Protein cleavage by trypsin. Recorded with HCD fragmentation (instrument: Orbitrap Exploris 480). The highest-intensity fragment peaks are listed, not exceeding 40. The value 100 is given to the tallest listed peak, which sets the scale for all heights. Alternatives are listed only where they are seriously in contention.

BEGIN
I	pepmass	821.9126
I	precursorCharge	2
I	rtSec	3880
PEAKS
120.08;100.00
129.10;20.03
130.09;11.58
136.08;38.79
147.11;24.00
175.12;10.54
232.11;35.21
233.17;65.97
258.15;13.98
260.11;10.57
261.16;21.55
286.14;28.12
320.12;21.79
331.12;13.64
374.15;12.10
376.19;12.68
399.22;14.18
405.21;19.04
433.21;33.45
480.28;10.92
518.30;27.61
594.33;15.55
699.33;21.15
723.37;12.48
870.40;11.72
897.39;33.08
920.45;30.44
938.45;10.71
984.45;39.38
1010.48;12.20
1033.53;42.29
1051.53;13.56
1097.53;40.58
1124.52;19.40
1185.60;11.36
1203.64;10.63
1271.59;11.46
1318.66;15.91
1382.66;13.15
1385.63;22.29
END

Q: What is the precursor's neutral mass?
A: 1641.811 Da, obtained as 2 × (m/z − 1.00728).

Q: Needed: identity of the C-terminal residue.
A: Lysine [K].

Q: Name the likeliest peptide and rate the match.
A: LFDGIINM[+15.9949]ENGYIK
Estimated probability: 99%

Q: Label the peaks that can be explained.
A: 120.08 is imm F, 233.17 is a2, 1033.53 is y9-CH4SO, 1097.53 is y9, 984.45 is y8, 136.08 is imm Y, 433.21 is b4, 920.45 is b8, 286.14 is internal-DGI, 147.11 is y1, 320.12 is internal-FDG, 261.16 is b2, 129.10 is y1-H2O, 405.21 is a4, 1318.66 is y12-CH4SO, 594.33 is y5, 399.22 is internal-DGII, 1382.66 is y12, 376.19 is b3, 723.37 is y6, 870.40 is y7, 130.09 is y1-NH3, 480.28 is y4, 1203.64 is y11-CH4SO

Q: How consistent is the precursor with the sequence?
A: The mass error is +2.1 ppm, as the calculated m/z is 821.9109.

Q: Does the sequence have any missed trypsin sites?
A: There are none.